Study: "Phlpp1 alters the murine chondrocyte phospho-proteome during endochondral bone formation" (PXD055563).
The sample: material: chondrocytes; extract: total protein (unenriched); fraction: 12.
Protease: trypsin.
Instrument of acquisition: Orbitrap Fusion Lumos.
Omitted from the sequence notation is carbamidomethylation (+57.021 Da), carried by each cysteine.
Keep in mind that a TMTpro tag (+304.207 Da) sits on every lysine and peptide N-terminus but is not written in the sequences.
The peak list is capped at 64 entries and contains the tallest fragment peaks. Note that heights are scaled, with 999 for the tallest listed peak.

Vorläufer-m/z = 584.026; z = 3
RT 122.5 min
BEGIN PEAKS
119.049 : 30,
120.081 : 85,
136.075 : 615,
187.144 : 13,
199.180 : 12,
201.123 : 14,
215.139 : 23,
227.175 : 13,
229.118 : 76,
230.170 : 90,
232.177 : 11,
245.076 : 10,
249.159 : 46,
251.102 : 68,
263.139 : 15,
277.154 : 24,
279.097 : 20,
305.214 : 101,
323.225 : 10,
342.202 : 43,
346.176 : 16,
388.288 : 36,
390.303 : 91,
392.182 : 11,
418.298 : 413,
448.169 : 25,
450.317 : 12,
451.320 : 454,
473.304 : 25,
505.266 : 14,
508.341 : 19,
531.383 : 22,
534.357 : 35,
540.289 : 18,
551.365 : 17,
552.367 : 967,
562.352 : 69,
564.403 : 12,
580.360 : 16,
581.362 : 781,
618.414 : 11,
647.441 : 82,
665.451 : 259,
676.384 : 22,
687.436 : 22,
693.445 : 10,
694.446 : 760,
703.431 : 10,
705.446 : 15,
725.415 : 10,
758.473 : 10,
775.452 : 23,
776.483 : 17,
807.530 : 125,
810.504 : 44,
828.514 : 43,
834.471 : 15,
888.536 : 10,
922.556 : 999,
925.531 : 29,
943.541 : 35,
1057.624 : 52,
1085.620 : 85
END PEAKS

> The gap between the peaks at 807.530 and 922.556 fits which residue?
The interval measures 115.026 and matches aspartate (D), residue mass 115.027.

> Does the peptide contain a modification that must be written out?
None to report.

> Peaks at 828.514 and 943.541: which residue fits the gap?
With a residue mass of 115.027, aspartate (D) matches the gap of 115.027.

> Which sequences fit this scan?
IYILDYLTK (confidence 0.99)

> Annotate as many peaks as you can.
451.320 y1+, 552.367 y2+, 665.451 y3+, 828.514 y4+, 943.541 y5+, 418.298 b1+, 581.362 b2+, 694.446 b3+, 807.530 b4+, 922.556 b5+, 1085.620 b6+, 534.357 y2-H2O+, 647.441 y3-H2O+, 810.504 y4-H2O+, 925.531 y5-H2O+, 390.303 a1+, 1057.624 a6+, 187.144 int. LT-CO, 199.180 int. IL-CO, 201.123 int. LD-CO, 215.139 int. LT, 227.175 int. IL, 229.118 int. LD, 249.159 int. YI-CO, 251.102 int. DY-CO, 277.154 int. YI, 279.097 int. DY, 342.202 int. ILD, 392.182 int. LDY, 505.266 int. YILD, 136.075 imm Y, 305.214 cleaved tag

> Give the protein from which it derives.
CD109 antigen (Cd109, Q8R422), residues 935 to 943.

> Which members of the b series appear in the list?
b1, b2, b3, b4, b5 and b6.